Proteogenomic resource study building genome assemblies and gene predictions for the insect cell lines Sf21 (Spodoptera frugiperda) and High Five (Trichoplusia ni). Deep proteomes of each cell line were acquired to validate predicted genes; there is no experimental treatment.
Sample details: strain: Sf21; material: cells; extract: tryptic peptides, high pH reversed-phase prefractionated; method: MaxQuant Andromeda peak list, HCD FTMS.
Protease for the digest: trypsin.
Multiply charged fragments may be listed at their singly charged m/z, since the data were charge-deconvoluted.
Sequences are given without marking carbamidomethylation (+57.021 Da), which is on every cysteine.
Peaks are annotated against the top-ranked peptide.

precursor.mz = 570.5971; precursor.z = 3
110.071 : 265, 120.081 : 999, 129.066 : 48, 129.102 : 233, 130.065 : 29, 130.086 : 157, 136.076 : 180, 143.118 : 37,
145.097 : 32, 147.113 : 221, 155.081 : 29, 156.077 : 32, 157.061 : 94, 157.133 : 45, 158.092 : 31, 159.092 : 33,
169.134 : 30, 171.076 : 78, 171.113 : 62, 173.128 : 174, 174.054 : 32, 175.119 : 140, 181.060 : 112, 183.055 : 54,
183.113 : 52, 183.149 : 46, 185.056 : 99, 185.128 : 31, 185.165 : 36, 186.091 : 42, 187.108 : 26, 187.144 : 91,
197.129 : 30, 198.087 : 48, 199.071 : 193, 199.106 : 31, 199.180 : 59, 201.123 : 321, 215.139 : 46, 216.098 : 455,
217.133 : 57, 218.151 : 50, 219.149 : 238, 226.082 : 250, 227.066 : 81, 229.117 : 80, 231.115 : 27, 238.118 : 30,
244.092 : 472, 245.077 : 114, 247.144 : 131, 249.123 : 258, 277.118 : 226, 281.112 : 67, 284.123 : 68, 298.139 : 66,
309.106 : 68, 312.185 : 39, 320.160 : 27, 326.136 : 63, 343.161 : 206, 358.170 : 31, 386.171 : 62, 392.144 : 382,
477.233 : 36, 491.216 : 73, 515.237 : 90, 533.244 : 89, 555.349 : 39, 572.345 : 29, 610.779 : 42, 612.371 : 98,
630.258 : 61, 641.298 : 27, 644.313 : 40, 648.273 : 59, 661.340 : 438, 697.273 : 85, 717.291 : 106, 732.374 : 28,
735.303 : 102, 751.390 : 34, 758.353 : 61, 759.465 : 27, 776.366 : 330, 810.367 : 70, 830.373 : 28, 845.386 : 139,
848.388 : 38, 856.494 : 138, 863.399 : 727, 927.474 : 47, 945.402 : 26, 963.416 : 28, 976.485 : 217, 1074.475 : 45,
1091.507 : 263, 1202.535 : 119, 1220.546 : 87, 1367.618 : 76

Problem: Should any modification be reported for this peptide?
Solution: Yes. To be listed: deamidation on N9.

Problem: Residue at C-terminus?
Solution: Lysine, symbol K.

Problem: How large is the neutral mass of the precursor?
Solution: Subtract 1.00728 from the m/z and multiply the result by 3: 1708.769 Da.

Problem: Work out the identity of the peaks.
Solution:
120.081,imm F
863.399,y7
244.092,b2
216.098,a2
661.340,y5
392.144,FED internal
776.366,y6
201.123,IS internal
1091.507,y9
249.123,FE-CO internal
226.082,b2-H2O
219.149,VF-CO internal
129.102,y1-H2O
277.118,FE internal
147.113,y1
976.485,y8
343.161,b3
173.128,IS-CO internal
130.086,y1-NH3
845.386,y7-H2O
247.144,VF internal
1202.535,y10-H2O
245.077,ED internal
515.237,N(deam)GRW internal
1220.546,y10
227.066,b2-NH3
229.117,EV internal
1367.618,y11
491.216,VFED internal
326.136,b3-NH3
758.353,y6-H2O
183.113,IS-H2O internal
1074.475,y9-NH3
610.779,y10++
644.313,y5-NH3
159.092,imm W

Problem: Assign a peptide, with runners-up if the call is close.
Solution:
* NEVFEDISN(deam)GRWDK (99%)

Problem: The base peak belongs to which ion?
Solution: m/z 120.081 is identified as imm F, representing the immonium ion of phenylalanine.

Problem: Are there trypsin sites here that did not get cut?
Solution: Missed cleavage count: 1; located after R11.

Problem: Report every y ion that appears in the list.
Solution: y1, y5, y6, y7, y8, y9, y10 and y11.

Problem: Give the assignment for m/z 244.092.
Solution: The ion b2 gives the peak at m/z 244.092; it corresponds to the first 2 residues (NE), charge 1+.